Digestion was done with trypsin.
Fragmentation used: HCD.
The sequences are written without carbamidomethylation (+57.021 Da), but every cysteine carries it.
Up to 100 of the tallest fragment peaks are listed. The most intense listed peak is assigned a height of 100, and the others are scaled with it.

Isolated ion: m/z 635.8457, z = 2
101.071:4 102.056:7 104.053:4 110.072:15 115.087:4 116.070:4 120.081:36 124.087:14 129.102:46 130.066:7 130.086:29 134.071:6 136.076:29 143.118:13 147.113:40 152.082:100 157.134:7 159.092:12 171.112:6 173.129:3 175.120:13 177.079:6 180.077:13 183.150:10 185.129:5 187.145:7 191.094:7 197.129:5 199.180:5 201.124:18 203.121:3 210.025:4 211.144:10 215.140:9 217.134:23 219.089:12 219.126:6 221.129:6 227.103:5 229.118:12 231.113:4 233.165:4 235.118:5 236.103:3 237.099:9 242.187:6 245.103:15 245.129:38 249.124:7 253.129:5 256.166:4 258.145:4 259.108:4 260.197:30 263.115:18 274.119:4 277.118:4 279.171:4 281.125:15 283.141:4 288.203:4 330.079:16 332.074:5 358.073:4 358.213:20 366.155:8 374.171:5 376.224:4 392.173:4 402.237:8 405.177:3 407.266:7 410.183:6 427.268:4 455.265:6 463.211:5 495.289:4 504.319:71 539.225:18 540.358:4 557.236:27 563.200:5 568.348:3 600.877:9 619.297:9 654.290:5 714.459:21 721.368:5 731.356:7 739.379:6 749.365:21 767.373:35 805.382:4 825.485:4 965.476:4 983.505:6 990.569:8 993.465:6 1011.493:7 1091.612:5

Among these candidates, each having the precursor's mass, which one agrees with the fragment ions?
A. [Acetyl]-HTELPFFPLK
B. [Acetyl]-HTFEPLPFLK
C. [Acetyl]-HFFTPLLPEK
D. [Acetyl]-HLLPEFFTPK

[Acetyl]-HTFEPLPFLK, choice B. For the b and y ions, the match counts are 9 for A, 13 for B, 3 for C and 3 for D.

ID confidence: very strong
Fragment ions:
102.056: immonium E
110.072: immonium H
120.081: immonium F
129.102: y1-18
130.086: y1-17
147.113: y1
152.082: a1
180.077: b1
183.150: PL-28 internal
211.144: PL internal
217.134: PF-28 internal
221.129: TF-28 internal
227.103: EP internal
231.113: TF-18 internal
242.187: y2-18
245.129: PF internal
249.124: TF internal
253.129: a2
259.108: FE-18 internal
260.197: y2
263.115: b2-18
277.118: FE internal
281.125: b2
358.213: LPF internal
374.171: FEP internal
407.266: y3
410.183: b3-18
455.265: PLPF internal
504.319: y4
539.225: b4-18
557.236: b4
568.348: PLPFL internal
654.290: b5
714.459: y6
739.379: a6
749.365: b6-18
767.373: b6
825.485: y7-18
983.505: a8
990.569: y8
1011.493: b8
1091.612: y9